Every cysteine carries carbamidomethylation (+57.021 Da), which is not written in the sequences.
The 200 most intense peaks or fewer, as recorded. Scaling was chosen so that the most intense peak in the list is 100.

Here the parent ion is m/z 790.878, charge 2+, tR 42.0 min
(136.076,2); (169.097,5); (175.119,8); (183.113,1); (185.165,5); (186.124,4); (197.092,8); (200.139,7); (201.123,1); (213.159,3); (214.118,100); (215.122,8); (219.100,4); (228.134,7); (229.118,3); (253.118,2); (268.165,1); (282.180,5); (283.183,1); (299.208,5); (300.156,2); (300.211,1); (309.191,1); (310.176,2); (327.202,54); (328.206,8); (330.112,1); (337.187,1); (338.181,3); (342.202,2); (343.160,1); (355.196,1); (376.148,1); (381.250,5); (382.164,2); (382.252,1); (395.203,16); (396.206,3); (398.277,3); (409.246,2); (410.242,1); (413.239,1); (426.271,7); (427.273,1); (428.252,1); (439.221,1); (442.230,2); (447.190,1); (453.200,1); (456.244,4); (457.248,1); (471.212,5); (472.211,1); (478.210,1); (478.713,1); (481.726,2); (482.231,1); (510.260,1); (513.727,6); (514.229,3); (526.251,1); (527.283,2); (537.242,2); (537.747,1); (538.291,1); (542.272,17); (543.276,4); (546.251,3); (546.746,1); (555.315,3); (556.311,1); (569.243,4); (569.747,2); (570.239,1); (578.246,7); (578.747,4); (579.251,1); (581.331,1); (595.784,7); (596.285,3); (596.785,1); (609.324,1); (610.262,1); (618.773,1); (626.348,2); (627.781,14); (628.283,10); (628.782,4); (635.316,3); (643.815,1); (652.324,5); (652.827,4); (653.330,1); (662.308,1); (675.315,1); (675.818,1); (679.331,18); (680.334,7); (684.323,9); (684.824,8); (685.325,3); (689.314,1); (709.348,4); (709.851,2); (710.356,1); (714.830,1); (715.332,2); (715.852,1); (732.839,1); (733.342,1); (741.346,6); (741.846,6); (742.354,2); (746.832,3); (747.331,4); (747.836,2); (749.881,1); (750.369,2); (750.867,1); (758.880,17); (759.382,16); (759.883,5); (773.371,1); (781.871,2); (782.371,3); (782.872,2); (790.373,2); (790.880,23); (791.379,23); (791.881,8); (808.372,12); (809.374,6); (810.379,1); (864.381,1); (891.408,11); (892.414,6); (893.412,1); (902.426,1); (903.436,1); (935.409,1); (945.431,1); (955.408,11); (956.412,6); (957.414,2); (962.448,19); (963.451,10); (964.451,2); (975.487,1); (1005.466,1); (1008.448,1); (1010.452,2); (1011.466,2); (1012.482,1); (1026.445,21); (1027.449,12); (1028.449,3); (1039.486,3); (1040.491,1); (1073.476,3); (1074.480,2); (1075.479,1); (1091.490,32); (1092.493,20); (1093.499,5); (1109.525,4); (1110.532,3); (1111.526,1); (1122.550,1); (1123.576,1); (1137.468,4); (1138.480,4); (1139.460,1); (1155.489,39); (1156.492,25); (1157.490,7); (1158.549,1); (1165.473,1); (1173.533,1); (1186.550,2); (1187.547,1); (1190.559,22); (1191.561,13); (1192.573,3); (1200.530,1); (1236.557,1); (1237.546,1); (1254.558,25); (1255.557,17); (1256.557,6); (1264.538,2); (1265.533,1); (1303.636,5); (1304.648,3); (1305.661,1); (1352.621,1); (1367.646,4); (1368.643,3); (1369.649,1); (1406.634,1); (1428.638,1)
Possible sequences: {"VNIVEAM(+15.99)EHFGYR": 0.99}
PTMs: oxidation on M7; Chemical formula: C70H105N19O21S; Monoisotopic mass: 1579.7453 Da; Bonds covered: 12 of 12; Stretches of unproven order: none
Peaks accounted for: 136.08 = Imm-Y, 175.12 = y1, 185.17 = int IV-CO, 186.12 = a2, 197.09 = b2-NH3, 200.14 = int NI-CO, 201.12 = int VE-CO, 213.16 = int IV, 214.12 = b2, 215.12 = b2 iso1, 228.13 = int NI, 229.12 = int VE, 299.21 = a3, 300.16 = int VEA, 300.21 = a3 iso1, 309.19 = b3-H2O, 310.18 = b3-NH3, 327.20 = b3, 328.21 = b3 iso1, 338.18 = y2, 342.20 = int IVE, 395.20 = y3, 396.21 = y3 iso1, 398.28 = a4, 409.25 = b4-NH3, 413.24 = int IVEA, 426.27 = b4, 427.27 = b4 iso1, 447.19 = int VEAM(+15.99), 456.24 = int NIVE, 457.25 = int NIVE iso1, 478.21 = y7^2, 478.71 = y7^2 iso1, 481.73 = y8-CH4SO^2, 482.23 = y8-CH4SO^2 iso1, 513.73 = y8^2, 514.23 = y8^2 iso1, 538.29 = b5-NH3, 542.27 = y4, 543.28 = y4 iso1, 546.25 = y9-CH4SO^2, 555.32 = b5, 569.24 = y9-H2O^2, 569.75 = y9-H2O^2 iso1, 578.25 = y9^2, 578.75 = y9^2 iso1, 579.25 = y9^2 iso2, 595.78 = y10-CH4SO^2, 596.29 = y10-CH4SO^2 iso1, 596.79 = y10-CH4SO^2 iso2, 609.32 = b6-NH3, 618.77 = y10-H2O^2, 626.35 = b6, 627.78 = y10^2, 628.28 = y10^2 iso1, 628.78 = y10^2 iso2, 652.32 = y11-CH4SO^2, 652.83 = y11-CH4SO^2 iso1, 653.33 = y11-CH4SO^2 iso2, 662.31 = y5-NH3, 675.32 = y11-H2O^2, 679.33 = y5, 680.33 = y5 iso1, 684.32 = y11^2, 684.82 = y11^2 iso1, 685.33 = y11^2 iso2, 709.35 = y12-CH4SO^2, 709.85 = y12-CH4SO^2 iso1, 710.36 = y12-CH4SO^2 iso2, 741.35 = y12^2, 741.85 = y12^2 iso1, 742.35 = y12^2 iso2, 758.88 = parent-CH4SO^2, 759.38 = parent-CH4SO^2 iso1, 759.88 = parent-CH4SO^2 iso2, 781.87 = parent-H2O^2, 782.37 = parent-NH3^2, 782.87 = parent-NH3^2 iso1, 790.88 = parent^2, 791.38 = parent^2 iso1, 791.88 = parent^2 iso2, 808.37 = y6, 809.37 = y6 iso1, 810.38 = y6 iso2, 891.41 = y7-CH4SO, 892.41 = y7-CH4SO iso1, 893.41 = y7-CH4SO iso2, 902.43 = b8, 903.44 = b8 iso1, 955.41 = y7, 956.41 = y7 iso1, 957.41 = y7 iso2, 962.45 = y8-CH4SO, 963.45 = y8-CH4SO iso1, 964.45 = y8-CH4SO iso2, 975.49 = b9-CH4SO, 1026.45 = y8, 1027.45 = y8 iso1, 1028.45 = y8 iso2, 1039.49 = b9, 1040.49 = b9 iso1, 1091.49 = y9-CH4SO, 1092.49 = y9-CH4SO iso1, 1093.50 = y9-CH4SO iso2, 1122.55 = b10-CH4SO, 1137.47 = y9-H2O, 1138.48 = y9-H2O iso1, 1155.49 = y9, 1156.49 = y9 iso1, 1157.49 = y9 iso2, 1186.55 = b10, 1187.55 = b10 iso1, 1190.56 = y10-CH4SO, 1191.56 = y10-CH4SO iso1, 1192.57 = y10-CH4SO iso2, 1254.56 = y10, 1255.56 = y10 iso1, 1256.56 = y10 iso2, 1303.64 = y11-CH4SO, 1304.65 = y11-CH4SO iso1, 1305.66 = y11-CH4SO iso2, 1367.65 = y11, 1368.64 = y11 iso1, 1369.65 = y11 iso2, 1406.63 = b12

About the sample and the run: The sample was taken from Homo sapiens. The protease here was trypsin. Fragmented by HCD.